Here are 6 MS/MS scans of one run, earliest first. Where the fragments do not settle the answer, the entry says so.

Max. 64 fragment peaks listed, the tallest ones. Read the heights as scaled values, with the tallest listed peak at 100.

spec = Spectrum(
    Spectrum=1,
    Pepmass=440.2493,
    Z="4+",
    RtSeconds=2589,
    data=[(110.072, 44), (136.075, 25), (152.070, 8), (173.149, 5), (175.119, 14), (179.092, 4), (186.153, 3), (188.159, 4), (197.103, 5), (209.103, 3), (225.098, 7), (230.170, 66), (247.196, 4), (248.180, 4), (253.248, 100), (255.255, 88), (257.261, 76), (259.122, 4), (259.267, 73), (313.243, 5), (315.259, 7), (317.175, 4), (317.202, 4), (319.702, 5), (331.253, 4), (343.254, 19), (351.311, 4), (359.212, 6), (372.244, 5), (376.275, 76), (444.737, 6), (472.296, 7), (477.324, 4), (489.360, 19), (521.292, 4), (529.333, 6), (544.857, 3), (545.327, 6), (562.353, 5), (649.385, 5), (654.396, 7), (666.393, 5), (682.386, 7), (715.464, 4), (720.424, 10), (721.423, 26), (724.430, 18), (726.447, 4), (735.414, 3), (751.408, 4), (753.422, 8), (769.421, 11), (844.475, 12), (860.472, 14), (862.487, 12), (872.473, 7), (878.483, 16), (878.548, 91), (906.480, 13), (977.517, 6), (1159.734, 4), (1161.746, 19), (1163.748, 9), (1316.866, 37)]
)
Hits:
* [+229.1629]-LW[+15.9949]HSHAYEIK[+229.1629], very low
* [+229.1629]-LWH[+15.9949]SHAYEIK[+229.1629], very low
* [+229.1629]-LWHSH[+15.9949]AYEIK[+229.1629], very low
Same sequence; the site is what is uncertain.
Interpreted peaks (first sequence): immonium H at 110.072; immonium Y at 136.075; whole tag at 230.170; a1 at 315.259; b1 at 343.254; y1 at 376.275; b5-18(2+) at 444.737; y2 at 489.360; b2 at 545.327; a3 at 654.396; b3 at 682.386; b4-18 at 751.408; b4 at 769.421; a5 at 878.483; b5 at 906.480; b6 at 977.517

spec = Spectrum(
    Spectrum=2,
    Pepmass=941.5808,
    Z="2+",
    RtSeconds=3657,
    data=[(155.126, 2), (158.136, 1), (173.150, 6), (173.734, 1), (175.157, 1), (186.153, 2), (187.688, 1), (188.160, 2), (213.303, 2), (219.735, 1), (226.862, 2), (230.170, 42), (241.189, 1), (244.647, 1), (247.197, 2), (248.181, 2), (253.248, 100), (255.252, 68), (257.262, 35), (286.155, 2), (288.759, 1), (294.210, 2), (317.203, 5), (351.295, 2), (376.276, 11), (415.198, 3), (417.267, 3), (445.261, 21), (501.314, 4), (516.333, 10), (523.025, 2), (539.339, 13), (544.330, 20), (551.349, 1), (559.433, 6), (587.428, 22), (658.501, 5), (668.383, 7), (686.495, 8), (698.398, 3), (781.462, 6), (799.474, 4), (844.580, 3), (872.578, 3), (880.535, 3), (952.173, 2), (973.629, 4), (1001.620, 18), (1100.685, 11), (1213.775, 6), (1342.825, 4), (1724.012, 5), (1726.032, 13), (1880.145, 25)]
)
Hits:
* [+229.1629]-K[+229.1629]VWEVIEYK[+229.1629] picked at isotope +1, very high
Elemental formula: C82[13C]12H148N15[15N]3O21
Taxon: Pisum sativum
Interpreted peaks: whole tag at 230.170; y1 at 376.276; internal VWE at 415.198; b4(2+) at 501.314; y2 at 539.339; a1 at 559.433; b1 at 587.428; a2 at 658.501; y3 at 668.383; b2 at 686.495; y4 at 781.462; a3 at 844.580; b3 at 872.578; y5 at 880.535; a4 at 973.629; b4 at 1001.620; b5 at 1100.685; b6 at 1213.775; b7 at 1342.825

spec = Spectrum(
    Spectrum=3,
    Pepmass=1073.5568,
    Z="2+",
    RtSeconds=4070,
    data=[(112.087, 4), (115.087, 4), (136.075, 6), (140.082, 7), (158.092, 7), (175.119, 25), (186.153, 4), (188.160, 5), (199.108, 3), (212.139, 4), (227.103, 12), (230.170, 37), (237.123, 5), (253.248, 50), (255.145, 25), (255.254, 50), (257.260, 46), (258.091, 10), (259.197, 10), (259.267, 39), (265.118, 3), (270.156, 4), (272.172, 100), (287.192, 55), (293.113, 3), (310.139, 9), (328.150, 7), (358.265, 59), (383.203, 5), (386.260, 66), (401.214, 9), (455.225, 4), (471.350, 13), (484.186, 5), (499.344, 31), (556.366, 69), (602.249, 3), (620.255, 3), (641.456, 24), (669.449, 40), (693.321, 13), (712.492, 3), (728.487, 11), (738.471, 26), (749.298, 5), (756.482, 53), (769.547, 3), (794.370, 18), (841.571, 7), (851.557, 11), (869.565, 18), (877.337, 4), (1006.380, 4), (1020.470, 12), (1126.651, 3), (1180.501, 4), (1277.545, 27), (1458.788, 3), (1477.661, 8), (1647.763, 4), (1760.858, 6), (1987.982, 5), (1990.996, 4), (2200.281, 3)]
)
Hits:
* [+229.1629]-GVLGLSLPGCPETYEEPR, high
Interpreted peaks: immonium R-17 at 112.087; immonium Y at 136.075; y1-17 at 158.092; y1 at 175.119; internal PE-28 at 199.108; internal PE at 227.103; whole tag at 230.170; internal TY-28 at 237.123; y2-17 at 255.145; internal PGC at 258.091; a1 at 259.197; internal TY at 265.118; y2 at 272.172; b1 at 287.192; internal YE at 293.113; internal PET-18 at 310.139; internal PET at 328.150; a2 at 358.265; y3-18 at 383.203; b2 at 386.260; y3 at 401.214; a3 at 471.350; internal PGCPE at 484.186; b3 at 499.344; b4 at 556.366; internal PETYE at 620.255; a5 at 641.456; b5 at 669.449; y5 at 693.321; a6 at 728.487; b6-18 at 738.471; internal PETYEE at 749.298; b6 at 756.482; y6 at 794.370; a7 at 841.571; b7-18 at 851.557; b7 at 869.565; y8 at 1020.470; b10 at 1126.651; y10 at 1180.501; y11 at 1277.545; y13 at 1477.661; y15 at 1647.763; y16 at 1760.858

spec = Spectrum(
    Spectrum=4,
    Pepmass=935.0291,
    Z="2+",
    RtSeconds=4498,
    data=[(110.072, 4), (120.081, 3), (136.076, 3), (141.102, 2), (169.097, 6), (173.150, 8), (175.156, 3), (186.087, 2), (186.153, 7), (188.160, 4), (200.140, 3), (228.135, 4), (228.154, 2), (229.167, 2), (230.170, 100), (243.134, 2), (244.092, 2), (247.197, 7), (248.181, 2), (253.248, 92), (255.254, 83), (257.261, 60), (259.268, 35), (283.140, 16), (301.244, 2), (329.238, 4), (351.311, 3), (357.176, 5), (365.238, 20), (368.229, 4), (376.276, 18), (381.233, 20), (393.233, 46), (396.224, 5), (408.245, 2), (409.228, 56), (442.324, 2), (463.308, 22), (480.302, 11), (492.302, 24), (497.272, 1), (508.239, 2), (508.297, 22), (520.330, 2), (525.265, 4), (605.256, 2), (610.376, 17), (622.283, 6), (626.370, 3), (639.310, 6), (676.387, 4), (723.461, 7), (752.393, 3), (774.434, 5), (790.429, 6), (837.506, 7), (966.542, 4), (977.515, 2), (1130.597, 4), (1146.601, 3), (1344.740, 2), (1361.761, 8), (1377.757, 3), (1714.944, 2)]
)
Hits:
* [+229.1629]-YVP[+15.9949]ANLENIFSK[+229.1629], low
Interpreted peaks: immonium F at 120.081; immonium Y at 136.076; whole tag at 230.170; internal NLE at 357.176; a1 at 365.238; y1 at 376.276; b1 at 393.233; y2 at 463.308; b2 at 492.302; y3 at 610.376; b4 at 676.387; y4 at 723.461; b5 at 790.429; y5 at 837.506; y6 at 966.542; b8 at 1146.601; y10 at 1377.757

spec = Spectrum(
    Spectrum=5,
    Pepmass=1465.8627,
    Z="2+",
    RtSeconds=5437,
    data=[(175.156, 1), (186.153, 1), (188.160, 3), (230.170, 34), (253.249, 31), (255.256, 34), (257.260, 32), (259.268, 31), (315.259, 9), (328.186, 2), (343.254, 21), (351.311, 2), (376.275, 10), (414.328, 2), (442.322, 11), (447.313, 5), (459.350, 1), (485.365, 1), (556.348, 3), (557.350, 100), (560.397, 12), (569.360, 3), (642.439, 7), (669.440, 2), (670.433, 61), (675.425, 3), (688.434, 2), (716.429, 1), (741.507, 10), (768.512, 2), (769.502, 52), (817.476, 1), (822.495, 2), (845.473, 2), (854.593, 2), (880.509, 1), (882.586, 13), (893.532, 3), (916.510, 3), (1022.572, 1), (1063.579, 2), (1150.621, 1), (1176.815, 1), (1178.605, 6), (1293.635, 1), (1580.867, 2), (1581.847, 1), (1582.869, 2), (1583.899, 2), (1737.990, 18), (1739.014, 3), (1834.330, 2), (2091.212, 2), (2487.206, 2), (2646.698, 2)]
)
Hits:
* [+229.1629]-LVDLVIPVN[+0.9840]GPGK[+229.1629]FEAFDLAK[+229.1629], high
Elemental formula: C130[13C]12H227N26[15N]3O36
Interpreted peaks: whole tag at 230.170; a1 at 315.259; internal VDL at 328.186; b1 at 343.254; y1 at 376.275; a2 at 414.328; b2 at 442.322; y2 at 447.313; b3 at 557.350; y3 at 560.397; internal GPGK[+229.1629] at 569.360; a4 at 642.439; b4 at 670.433; y4 at 675.425; a5 at 741.507; b5 at 769.502; y5 at 822.495; a6 at 854.593; b6 at 882.586; y6 at 893.532; y7 at 1022.572; y12 at 1737.990; b16-18 at 2091.212

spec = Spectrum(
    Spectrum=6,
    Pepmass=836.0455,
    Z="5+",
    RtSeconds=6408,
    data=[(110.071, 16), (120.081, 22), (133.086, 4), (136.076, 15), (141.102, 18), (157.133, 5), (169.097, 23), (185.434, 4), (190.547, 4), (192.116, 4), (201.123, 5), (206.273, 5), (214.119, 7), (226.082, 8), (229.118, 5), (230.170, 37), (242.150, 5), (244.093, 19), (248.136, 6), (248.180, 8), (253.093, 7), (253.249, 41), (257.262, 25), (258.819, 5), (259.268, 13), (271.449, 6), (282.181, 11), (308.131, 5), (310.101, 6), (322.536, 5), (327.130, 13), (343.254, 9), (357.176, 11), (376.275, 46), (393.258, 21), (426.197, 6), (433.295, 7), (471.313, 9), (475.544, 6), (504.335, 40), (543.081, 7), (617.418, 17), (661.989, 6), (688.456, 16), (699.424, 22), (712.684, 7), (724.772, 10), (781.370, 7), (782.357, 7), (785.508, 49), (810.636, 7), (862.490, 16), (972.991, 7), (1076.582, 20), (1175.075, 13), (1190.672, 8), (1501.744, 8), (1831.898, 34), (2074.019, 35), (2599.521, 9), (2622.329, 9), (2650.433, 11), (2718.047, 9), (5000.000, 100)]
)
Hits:
* [+229.1629]-LQLDYVDILQC[+45.9877]HDIEFGSLDQIVNETIPALQK[+229.1629] picked at isotope +1, high
Taxon: Pisum sativum
Interpreted peaks: immonium H at 110.071; immonium F at 120.081; immonium Y at 136.076; internal PA-28 at 141.102; internal PA at 169.097; internal SL at 201.123; internal VN at 214.119; internal LD at 229.118; whole tag at 230.170; internal QL at 242.150; internal DQ at 244.093; internal HD at 253.093; internal IPA at 282.181; b1 at 343.254; internal QLD at 357.176; y1 at 376.275; y5(2+) at 393.258; b2 at 471.313; y2 at 504.335; y3 at 617.418; y4 at 688.456; b4 at 699.424; y5 at 785.508; b5 at 862.490; b14(2+) at 972.991; b7 at 1076.582; b13 at 1831.898; b15 at 2074.019

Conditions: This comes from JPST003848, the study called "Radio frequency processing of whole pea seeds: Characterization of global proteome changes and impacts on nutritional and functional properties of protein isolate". Source species: Lathyrus oleraceus subsp. oleraceus. Protease used: trypsin. Spectra from Q Exactive.